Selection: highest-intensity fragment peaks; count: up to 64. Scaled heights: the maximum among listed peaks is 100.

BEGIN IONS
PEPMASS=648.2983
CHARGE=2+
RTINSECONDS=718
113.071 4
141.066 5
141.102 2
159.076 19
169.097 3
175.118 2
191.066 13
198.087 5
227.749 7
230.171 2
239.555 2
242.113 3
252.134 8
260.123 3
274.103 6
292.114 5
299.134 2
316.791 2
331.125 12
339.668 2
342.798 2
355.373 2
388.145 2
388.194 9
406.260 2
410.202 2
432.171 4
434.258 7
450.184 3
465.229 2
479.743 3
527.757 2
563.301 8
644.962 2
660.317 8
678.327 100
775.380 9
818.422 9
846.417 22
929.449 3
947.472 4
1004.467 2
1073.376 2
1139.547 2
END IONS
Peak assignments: y(2) = 191.066 | y(3) = 292.114 | y(5) = 450.184 | b(1) = 434.258 | b(2) = 563.301 | b(3) = 678.327 | b(4) = 775.380 | b(5) = 846.417 | b(6) = 947.472 | y(3)-H2O = 274.103 | y(4)-H2O = 331.125 | y(5)-H2O = 432.171 | b(3)-H2O = 660.317 | b(6)-H2O = 929.449 | a(1) = 406.260 | a(5) = 818.422 | internal-TG-H2O = 141.066 | internal-PA-CO = 141.102 | internal-TG = 159.076 | internal-PA = 169.097 | internal-TGT-H2O = 242.113 | internal-TGT = 260.123
Best match: (tmtpro)-EEDPATGTGD - 99%
Modified residues: a TMTpro tag on the N-terminus
Formula: C46[13C]7H83N11[15N]2O24
Calculated mass: 1294.5849 Da
Precursor error: -2.2 ppm
Backbone bonds with an ion: 8 of 9
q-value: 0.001
Protein: Ubiquitin carboxyl-terminal hydrolase 5 (USP5, P45974)
Protein positions: 81-90
Protein's organism: Homo sapiens
Observed mass: 1294.582 Da
Order taken from the database: G9-D10

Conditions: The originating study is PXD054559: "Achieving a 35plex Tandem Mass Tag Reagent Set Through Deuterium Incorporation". Sample organism: Homo sapiens. Sample conditions: material: cells. Digestion: trypsin. The fragments were produced by HCD.